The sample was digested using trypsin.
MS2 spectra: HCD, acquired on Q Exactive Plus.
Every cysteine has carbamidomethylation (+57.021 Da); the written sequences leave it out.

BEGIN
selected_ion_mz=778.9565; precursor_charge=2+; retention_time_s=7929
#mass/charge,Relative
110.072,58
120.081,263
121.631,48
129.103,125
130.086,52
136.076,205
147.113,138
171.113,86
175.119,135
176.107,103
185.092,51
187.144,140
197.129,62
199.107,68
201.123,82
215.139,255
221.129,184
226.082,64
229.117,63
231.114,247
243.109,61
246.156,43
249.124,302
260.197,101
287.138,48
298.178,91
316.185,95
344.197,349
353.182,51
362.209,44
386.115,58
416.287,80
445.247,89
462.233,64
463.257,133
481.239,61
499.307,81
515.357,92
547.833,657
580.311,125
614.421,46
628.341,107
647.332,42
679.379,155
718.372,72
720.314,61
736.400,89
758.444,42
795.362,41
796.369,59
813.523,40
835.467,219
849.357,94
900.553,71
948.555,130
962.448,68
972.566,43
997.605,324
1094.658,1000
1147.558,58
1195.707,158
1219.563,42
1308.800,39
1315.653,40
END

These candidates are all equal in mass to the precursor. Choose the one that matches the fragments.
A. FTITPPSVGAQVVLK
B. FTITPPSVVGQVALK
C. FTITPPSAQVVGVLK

C, which is FTITPPSAQVVGVLK. Totals of matched b and y ions: 13 for A, 13 for B and 16 for C.

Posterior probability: 99%
Ions assigned:
y1 147.113
y2 260.197
y4 416.287
y5 515.357
y6 614.421
y8 813.523
y9 900.553
y10 997.605
y10 2+ 499.307
y11 1094.658
y11 2+ 547.833
y12 1195.707
y13 1308.800
b2 249.124
b3 362.209
b4 463.257
y1-H2O 129.103
y1-NH3 130.086
b2-H2O 231.114
b3-H2O 344.197
b4-H2O 445.247
a2 221.129
internal-TP-CO 171.113
internal-PS 185.092
internal-TI-CO 187.144
internal-TI-H2O 197.129
internal-TP 199.107
internal-TI 215.139
internal-SAQ 287.138
internal-TIT-H2O 298.178
internal-TIT 316.185
internal-PPSA 353.182
internal-PPSAQ 481.239
internal-PPSAQV 580.311
immonium F 120.081